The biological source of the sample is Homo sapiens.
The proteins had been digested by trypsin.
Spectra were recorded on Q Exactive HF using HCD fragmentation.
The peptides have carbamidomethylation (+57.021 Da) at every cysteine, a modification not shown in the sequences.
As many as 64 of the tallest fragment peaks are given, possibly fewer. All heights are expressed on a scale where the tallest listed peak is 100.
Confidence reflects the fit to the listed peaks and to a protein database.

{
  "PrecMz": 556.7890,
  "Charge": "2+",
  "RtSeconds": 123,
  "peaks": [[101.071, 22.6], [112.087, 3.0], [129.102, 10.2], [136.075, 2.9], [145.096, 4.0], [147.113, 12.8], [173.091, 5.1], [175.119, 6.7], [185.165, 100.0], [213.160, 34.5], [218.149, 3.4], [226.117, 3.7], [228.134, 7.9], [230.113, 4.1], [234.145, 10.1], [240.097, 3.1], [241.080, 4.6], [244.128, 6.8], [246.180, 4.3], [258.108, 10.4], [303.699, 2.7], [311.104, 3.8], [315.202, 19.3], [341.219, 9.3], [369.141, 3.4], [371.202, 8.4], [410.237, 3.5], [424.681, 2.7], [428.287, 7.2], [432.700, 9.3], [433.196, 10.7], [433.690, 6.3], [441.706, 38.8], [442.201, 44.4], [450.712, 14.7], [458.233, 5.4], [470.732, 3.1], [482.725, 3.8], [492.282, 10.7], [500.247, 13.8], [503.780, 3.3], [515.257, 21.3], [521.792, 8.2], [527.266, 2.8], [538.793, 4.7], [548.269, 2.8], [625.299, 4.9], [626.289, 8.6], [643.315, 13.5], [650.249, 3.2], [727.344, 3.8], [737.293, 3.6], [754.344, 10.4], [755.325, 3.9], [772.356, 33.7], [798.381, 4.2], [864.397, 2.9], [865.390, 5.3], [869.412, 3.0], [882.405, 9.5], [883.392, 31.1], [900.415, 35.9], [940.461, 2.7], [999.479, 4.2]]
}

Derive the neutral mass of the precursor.
1111.563 Da, the result of (m/z minus 1.00728) times 2.

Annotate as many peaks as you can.
101.071: imm Q
129.102: y1-H2O
147.113: y1
185.165: a2
213.160: b2
228.134: int(VQ)
230.113: int(QE-CO)
234.145: y2
240.097: int(QE-H2O)
258.108: int(QE)
341.219: b3
371.202: y3
441.706: y8-H2O++
442.201: y8-NH3++
450.712: y8++
458.233: y4
500.247: y9++
515.257: y5
548.269: prec-NH3++
625.299: y6-H2O
626.289: y6-NH3
643.315: y6
754.344: y7-H2O
755.325: y7-NH3
772.356: y7
882.405: y8-H2O
883.392: y8-NH3
900.415: y8
999.479: y9

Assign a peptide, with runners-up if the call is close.
LVQEQGSHSK, probability 99%

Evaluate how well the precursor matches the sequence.
Taking 556.7884 as the calculated m/z, the error equals +1.1 ppm.

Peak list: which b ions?
b2 and b3.